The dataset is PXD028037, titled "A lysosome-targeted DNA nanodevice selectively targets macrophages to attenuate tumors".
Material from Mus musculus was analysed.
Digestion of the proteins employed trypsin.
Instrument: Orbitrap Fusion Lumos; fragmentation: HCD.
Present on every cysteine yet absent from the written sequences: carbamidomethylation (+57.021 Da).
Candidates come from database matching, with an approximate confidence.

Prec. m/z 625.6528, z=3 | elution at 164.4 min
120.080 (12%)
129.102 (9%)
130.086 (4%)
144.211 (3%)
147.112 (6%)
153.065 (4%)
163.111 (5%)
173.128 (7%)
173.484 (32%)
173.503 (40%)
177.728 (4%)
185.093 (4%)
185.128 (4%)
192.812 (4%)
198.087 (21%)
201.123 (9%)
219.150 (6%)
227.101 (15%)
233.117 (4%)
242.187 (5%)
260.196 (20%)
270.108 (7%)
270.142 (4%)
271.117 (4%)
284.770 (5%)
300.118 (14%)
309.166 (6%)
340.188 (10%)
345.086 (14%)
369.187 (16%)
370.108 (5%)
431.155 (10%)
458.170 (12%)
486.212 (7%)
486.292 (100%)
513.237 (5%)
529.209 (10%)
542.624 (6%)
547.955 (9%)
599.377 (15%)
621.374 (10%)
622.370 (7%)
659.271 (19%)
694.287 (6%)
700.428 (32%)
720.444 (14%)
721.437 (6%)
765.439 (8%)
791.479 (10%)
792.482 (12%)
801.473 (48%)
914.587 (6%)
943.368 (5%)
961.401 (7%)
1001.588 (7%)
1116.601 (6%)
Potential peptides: {"GSAPSDMLDSLTTIPELK": 0.99}
Modifications: none
Calculated mass: 1873.9343 Da
Matched intensity: 48%
Backbone bonds with an ion: 9 of 17
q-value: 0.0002
Protein: Fermitin family homolog 3 (Fermt3, Q8K1B8)
Protein's organism: Mus musculus
Order not shown by the fragments: G1-L8, P15-E16
Explained peaks:
120.080 (12%) ?
129.102 (9%) y1-H2O
130.086 (4%) y1-NH3
144.211 (3%) ?
147.112 (6%) y1
153.065 (4%) ?
163.111 (5%) ?
173.128 (7%) ?
173.484 (32%) ?
173.503 (40%) ?
177.728 (4%) ?
185.093 (4%) ?
185.128 (4%) ?
192.812 (4%) ?
198.087 (21%) b3-H2O
201.123 (9%) ?
219.150 (6%) ?
227.101 (15%) ?
233.117 (4%) ?
242.187 (5%) y2-H2O
260.196 (20%) y2
270.108 (7%) ?
270.142 (4%) ?
271.117 (4%) ?
284.770 (5%) ?
300.118 (14%) int PSD
309.166 (6%) ?
340.188 (10%) int IPE
345.086 (14%) ?
369.187 (16%) ?
370.108 (5%) ?
431.155 (10%) ?
458.170 (12%) ?
486.212 (7%) ?
486.292 (100%) y4
513.237 (5%) ?
529.209 (10%) ?
542.624 (6%) ?
547.955 (9%) ?
599.377 (15%) y5
621.374 (10%) ?
622.370 (7%) ?
659.271 (19%) int PSDMLD
694.287 (6%) ?
700.428 (32%) y6
720.444 (14%) ?
721.437 (6%) ?
765.439 (8%) ?
791.479 (10%) ?
792.482 (12%) ?
801.473 (48%) y7
914.587 (6%) ?
943.368 (5%) b10-H2O
961.401 (7%) b10
1001.588 (7%) y9
1116.601 (6%) y10